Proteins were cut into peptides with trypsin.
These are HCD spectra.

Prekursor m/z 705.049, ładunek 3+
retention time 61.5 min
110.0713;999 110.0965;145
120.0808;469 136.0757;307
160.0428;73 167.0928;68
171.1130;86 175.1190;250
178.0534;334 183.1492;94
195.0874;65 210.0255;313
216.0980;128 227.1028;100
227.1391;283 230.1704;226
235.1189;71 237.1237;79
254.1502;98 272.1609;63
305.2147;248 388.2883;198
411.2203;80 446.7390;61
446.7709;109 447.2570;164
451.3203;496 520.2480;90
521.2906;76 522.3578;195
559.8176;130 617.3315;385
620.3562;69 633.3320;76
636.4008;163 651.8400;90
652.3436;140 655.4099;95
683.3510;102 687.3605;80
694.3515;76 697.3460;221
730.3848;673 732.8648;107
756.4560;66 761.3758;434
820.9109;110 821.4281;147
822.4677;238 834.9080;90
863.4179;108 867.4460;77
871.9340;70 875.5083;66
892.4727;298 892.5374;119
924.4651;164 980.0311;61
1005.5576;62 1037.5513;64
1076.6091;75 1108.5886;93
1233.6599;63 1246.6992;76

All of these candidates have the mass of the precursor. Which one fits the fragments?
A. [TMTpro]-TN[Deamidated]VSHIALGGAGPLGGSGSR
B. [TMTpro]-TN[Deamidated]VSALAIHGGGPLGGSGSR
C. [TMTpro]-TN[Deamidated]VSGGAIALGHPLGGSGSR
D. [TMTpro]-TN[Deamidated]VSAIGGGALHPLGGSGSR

Choice C, [TMTpro]-TN[Deamidated]VSGGAIALGHPLGGSGSR.

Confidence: strong
Peak annotations: 110.0713 [Imm-H], 175.1190 [y1], 305.2147 [whole tag], 520.2480 [y6], 521.2906 [b2], 620.3562 [b3], 633.3320 [y7], 730.3848 [y8], 821.4281 [b6], 867.4460 [y9], 892.4727 [b7], 924.4651 [y10], 1005.5576 [b8], 1037.5513 [y11], 1108.5886 [y12], 1246.6992 [b11]